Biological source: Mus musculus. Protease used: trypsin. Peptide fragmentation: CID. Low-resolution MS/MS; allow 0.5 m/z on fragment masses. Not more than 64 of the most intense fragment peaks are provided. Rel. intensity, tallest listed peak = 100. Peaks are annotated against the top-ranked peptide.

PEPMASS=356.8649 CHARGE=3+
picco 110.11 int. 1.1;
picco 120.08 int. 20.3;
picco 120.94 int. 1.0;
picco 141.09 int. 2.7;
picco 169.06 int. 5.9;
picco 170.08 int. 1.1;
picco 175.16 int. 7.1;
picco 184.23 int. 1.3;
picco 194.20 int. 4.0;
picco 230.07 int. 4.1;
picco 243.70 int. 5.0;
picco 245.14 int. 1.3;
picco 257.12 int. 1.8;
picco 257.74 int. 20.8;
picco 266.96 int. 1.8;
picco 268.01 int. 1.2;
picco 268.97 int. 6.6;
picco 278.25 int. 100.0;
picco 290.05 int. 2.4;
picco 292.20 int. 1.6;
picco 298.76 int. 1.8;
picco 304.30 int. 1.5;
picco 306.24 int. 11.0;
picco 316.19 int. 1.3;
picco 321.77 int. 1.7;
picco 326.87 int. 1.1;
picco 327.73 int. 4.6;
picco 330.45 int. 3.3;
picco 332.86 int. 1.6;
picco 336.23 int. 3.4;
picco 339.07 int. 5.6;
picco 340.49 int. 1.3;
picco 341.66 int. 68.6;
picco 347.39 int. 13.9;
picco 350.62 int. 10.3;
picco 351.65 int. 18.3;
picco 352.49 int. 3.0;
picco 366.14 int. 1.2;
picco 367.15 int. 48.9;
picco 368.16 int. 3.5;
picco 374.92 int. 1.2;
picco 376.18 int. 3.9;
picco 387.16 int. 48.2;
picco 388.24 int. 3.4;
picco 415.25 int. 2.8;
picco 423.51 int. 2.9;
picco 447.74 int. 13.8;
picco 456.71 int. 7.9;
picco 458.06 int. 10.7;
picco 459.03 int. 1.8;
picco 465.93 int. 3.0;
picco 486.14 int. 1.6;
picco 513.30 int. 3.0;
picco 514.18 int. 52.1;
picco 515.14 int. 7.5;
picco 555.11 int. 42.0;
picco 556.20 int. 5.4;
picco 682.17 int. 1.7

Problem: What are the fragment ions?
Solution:
m/z 175.16: y1 +R
m/z 290.05: y2 +D
m/z 387.16: y3 +P
m/z 194.20: y3++
m/z 458.06: y4 +A
m/z 555.11: y5 +P
m/z 278.25: y5++
m/z 351.65: y6++ +F
m/z 367.15: b1 +[TMT6plex]-H
m/z 514.18: b2 +F
m/z 257.74: b2++
m/z 306.24: b3++ +P
m/z 341.66: b4++ +A
m/z 447.74: b6++ +PD
m/z 339.07: a1
m/z 120.08: F immonium
m/z 368.16: b1 isotope
m/z 388.24: y3 isotope
m/z 459.03: y4 isotope
m/z 515.14: b2 isotope
m/z 556.20: y5 isotope

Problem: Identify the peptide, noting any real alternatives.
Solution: [TMT6plex]-HFPAPDR (prob. 99%)

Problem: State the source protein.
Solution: Protein strawberry notch homolog 1 (Sbno1, Q689Z5), residues 666 to 672.